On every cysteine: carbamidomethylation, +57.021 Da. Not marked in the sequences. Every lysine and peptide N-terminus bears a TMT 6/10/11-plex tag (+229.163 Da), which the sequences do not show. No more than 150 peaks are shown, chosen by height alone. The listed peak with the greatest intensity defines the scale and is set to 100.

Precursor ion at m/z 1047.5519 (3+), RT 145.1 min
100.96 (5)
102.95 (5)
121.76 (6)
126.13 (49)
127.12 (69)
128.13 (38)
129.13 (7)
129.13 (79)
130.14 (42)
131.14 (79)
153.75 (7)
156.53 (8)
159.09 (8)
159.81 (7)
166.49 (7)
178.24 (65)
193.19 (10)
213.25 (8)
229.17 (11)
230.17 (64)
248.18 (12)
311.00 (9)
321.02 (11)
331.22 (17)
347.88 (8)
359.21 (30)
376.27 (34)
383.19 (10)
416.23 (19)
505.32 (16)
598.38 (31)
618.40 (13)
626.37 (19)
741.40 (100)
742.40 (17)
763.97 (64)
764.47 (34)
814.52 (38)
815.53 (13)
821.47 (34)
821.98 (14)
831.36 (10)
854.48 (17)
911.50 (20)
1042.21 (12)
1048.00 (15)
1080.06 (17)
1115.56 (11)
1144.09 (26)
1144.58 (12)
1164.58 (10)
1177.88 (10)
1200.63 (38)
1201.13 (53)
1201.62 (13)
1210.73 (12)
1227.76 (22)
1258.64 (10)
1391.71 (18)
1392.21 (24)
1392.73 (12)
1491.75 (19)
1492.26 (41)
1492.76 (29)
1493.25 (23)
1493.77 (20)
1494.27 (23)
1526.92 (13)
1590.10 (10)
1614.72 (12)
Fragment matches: 376.27 [y1 +K], 505.32 [y2 +E], 618.40 [y3 +I], 814.52 [y5 +PV], 1227.76 [y9], 1526.92 [y11 +WI], 763.97 [y11++], 821.47 [y12++ +D], 1080.06 [y16++], 1115.56 [y17++ +A], 1144.09 [y18++ +G], 1200.63 [y19++ +L], 1391.71 [y23++], 359.21 [b1 +E], 416.23 [b2 +G], 626.37 [b4 +PI], 741.40 [b5 +D], 854.48 [b6 +L], 911.50 [b7 +G], 1614.72 [b13], 1210.73 [y9-NH3], 331.22 [a1], 598.38 [a4], 383.19 [int. GPID], 159.09 [imm. W], 230.17 [tag ion], 126.13 [tag reporter], 127.12 [tag reporter], 128.13 [tag reporter], 129.13 [tag reporter], 129.13 [tag reporter], 130.14 [tag reporter], 131.14 [tag reporter], 742.40 [b5 M+1], 764.47 [y11++ M+1], 815.53 [y5 M+1], 821.98 [y12++ M+1], 1144.58 [y18++ M+1], 1201.13 [y19++ M+1], 1201.62 [y19++ M+2], 1392.21 [y23++ M+1]
Sequence: EGPIDLGACNQDDWISAVRPVIEK
Probability: 99%
Other candidates: none in contention
Error: -1.2 ppm | Bonds covered: 14 of 23 | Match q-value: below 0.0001 | Protein match: Ubiquitin carboxyl-terminal hydrolase (UCHL5, A0ABI7Y4R4) | Taxon: Felis catus | Precursor neutral mass: 3139.634 Da | Order not shown by the fragments: P3-I4, C9-D12, W14-I15, S16-R19, P20-V21

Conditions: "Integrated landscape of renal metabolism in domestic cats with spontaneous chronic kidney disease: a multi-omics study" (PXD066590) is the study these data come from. The sample is from Felis catus. The sample: material: kidney cortex. Peptides were produced with trypsin as the protease. Acquisition instrument: Orbitrap Fusion Lumos.